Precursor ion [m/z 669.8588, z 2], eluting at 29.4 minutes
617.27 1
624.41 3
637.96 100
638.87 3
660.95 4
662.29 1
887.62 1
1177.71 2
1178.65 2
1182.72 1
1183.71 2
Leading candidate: [TMTpro]-M[Oxidation]AAQAATAQR
Estimated confidence: 60%
Precursor neutral mass: 1337.703 Da
Assignments:
- parent-H2O++, 660.95

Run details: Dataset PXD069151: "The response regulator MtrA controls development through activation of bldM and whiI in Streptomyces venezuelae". The material is from Streptomyces venezuelae. The study asks how the response regulator MtrA controls development in Streptomyces venezuelae, whose deletion mutant is bald on R2YE but sporulates on MYM agar. Wild-type and mtrA deletion strains were grown on MYM or R2YE (without glucose) agar and compared by TMT-multiplexed proteomics. The sample: strain: NRRL B-65442; material: mycelium from agar colonies; time: 5 days; mixed channels: wild type and mtrA deletion, each on MYM agar and R2YE agar; genome: NZ_CP018074.1. Protease used: trypsin. How were the spectra acquired? On Orbitrap Eclipse, using CID. Fragment masses are of low resolution, good to about 0.5 m/z.